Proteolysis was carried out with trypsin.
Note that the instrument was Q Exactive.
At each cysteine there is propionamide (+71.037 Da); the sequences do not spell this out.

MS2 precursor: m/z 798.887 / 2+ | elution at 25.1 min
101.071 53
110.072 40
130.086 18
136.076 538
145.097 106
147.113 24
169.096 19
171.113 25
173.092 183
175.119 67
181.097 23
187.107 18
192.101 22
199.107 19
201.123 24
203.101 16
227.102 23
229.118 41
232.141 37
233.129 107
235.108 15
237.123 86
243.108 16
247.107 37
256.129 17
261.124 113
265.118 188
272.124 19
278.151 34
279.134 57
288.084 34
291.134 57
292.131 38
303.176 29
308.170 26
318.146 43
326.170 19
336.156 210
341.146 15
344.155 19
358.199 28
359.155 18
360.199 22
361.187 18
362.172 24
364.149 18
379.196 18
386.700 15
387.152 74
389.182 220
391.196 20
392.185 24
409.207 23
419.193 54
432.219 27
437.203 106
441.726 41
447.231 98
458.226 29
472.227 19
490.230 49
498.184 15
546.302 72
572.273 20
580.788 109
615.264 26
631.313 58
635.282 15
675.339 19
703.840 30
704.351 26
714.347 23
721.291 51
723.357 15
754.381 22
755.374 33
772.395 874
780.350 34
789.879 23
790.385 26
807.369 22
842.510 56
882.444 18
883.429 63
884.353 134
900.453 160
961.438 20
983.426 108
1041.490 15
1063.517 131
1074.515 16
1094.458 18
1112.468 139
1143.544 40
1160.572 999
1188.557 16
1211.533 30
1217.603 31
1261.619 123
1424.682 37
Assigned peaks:
- imm. Q, 101.071
- imm. Y, 136.076
- a2, 145.097
- VS-H2O internal, 169.096
- TP-CO internal, 171.113
- b2, 173.092
- y1, 175.119
- TP-H2O internal, 181.097
- VS internal, 187.107
- TP internal, 199.107
- EV-CO internal, 201.123
- PE internal, 227.102
- EV internal, 229.118
- y2, 232.141
- PY-CO internal, 233.129
- AY internal, 235.108
- YT-CO internal, 237.123
- YT-H2O internal, 247.107
- PY internal, 261.124
- YT internal, 265.118
- YQ internal, 292.131
- b3-H2O, 318.146
- PEV internal, 326.170
- b3, 336.156
- y3, 360.199
- YTP internal, 362.172
- y7++, 386.700
- PYQ internal, 389.182
- a4, 409.207
- b4-H2O, 419.193
- b4, 437.203
- y8-H2O++, 441.726
- y4, 447.231
- TPYQ internal, 490.230
- y5, 546.302
- y10-NH3++, 572.273
- y10++, 580.788
- y11++, 631.313
- y6, 675.339
- y12-H2O++, 703.840
- PYQPEV internal, 714.347
- y7-H2O, 754.381
- y7-NH3, 755.374
- y7, 772.395
- precursor-H2O++, 789.879
- precursor-H2O++ M+1, 790.385
- b7-H2O, 807.369
- y8-H2O, 882.444
- y8-NH3, 883.429
- y8, 900.453
- y9, 1063.517
- y10-NH3, 1143.544
- y10, 1160.572
- y11, 1261.619
- y12, 1424.682
Candidate peptides:
  TAYTPYQPEVSQGR	confident
Mods: none
Chemical formula: C70H105N19O24
Calculated monoisotopic mass: 1595.7580 Da
Observed mass: 1595.759 Da
Residues the ladder does not order: T1-A2